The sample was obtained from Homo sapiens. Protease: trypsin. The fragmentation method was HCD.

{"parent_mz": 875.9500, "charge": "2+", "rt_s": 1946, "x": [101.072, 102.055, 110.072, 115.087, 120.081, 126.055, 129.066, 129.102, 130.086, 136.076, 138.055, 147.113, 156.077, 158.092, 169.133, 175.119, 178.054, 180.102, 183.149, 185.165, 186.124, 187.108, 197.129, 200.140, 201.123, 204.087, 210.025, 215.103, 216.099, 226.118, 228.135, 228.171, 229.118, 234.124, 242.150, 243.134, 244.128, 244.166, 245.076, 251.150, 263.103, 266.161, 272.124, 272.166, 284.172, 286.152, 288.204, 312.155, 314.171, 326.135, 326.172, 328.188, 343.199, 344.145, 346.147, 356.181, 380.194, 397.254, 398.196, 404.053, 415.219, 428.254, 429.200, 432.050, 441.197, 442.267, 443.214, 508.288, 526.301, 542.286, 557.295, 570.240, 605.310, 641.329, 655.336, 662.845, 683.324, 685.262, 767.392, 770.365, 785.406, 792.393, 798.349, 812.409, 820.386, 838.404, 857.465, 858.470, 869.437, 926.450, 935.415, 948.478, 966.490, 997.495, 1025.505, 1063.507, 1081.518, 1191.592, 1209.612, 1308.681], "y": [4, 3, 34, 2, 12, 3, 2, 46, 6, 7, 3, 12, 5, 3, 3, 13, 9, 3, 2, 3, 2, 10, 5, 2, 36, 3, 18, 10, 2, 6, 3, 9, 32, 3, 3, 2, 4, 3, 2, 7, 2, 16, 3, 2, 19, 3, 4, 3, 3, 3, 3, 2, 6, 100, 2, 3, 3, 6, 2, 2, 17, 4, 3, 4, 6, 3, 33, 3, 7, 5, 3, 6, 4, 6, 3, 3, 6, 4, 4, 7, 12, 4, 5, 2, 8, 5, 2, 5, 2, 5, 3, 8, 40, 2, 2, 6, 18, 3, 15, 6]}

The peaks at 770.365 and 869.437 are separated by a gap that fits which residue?
The step is 99.072; valine (V) has residue mass 99.068 and matches it.

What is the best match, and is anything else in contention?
{"DIDVVKDPVEDELHK": "near certain, 99%"}

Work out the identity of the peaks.
147.11: y1, 284.17: y2, 397.25: y3, 526.30: y4, 641.33: y5, 770.37: y6, 869.44: y7, 966.49: y8, 1081.52: y9, 1209.61: y10, 605.31: y10^2, 1308.68: y11, 229.12: b2, 344.15: b3, 443.21: b4, 542.29: b5, 785.41: b7, 129.10: y1-H2O, 130.09: y1-NH3, 266.16: y2-H2O, 508.29: y4-H2O, 948.48: y8-H2O, 1063.51: y9-H2O, 1191.59: y10-H2O, 326.14: b3-H2O, 767.39: b7-H2O, 201.12: a2, 415.22: a4, 169.13: PV-CO internal, 187.11: DV-CO internal, 197.13: PV internal, 215.10: DV internal, 228.17: VK internal, 243.13: EL internal, 244.13: KD internal, 245.08: ED internal, 251.15: LH internal, 312.16: DPV internal, 314.17: DVV internal, 326.17: PVE internal, 328.19: IDV internal, 343.20: VKD internal, 380.19: ELH internal, 441.20: DPVE internal, 442.27: DVVK internal, 570.24: PVEDE internal, 683.32: PVEDEL internal, 102.06: imm(E), 110.07: imm(H)

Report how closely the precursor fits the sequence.
The calculated m/z equals 875.9465; accordingly, the error equals +4.0 ppm.

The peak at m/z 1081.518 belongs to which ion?
That peak, m/z 1081.518, is y9: the last 9 residues (DPVEDELHK), charge 1+.